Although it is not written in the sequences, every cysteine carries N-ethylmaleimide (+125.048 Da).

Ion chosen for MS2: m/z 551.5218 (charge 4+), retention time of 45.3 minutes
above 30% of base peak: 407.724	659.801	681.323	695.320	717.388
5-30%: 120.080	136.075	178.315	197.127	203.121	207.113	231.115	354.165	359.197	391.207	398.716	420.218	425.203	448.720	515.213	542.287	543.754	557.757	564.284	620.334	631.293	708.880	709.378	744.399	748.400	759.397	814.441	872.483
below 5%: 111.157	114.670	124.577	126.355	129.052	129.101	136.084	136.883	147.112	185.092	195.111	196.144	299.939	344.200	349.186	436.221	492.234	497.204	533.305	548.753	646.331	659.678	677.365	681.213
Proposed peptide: RRPGAQDDSMFGAPPSIASSR 0.99
Modified residues: none
Molecular formula: C91H147N31O31S
Precursor error: -0.9 ppm
Explained intensity: 66%
Observed mass: 2202.058 Da
Explained peaks:
120.080: immonium F
185.092: internal-PS
195.111: internal-PP
349.186: y3
359.197: y7(2+)
391.207: b7(2+)
398.716: y8-18(2+)
407.724: y8(2+)
420.218: y4
448.720: b8(2+)
492.234: b9(2+)
533.305: y5
548.753: b10-18(2+)
557.757: b10(2+)
620.334: y6
631.293: b11(2+)
659.801: b12(2+)
695.320: b13(2+)
717.388: y7
814.441: y8

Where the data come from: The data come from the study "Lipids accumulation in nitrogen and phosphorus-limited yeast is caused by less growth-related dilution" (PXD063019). The study's record names Yarrowia lipolytica and Rhodotorula toruloides. Sample details: strain: IFO0880; material: cells; method: label-free data-dependent acquisition, Orbitrap Fusion Lumos. The digesting enzyme was trypsin. The spectra were recorded with HCD fragmentation.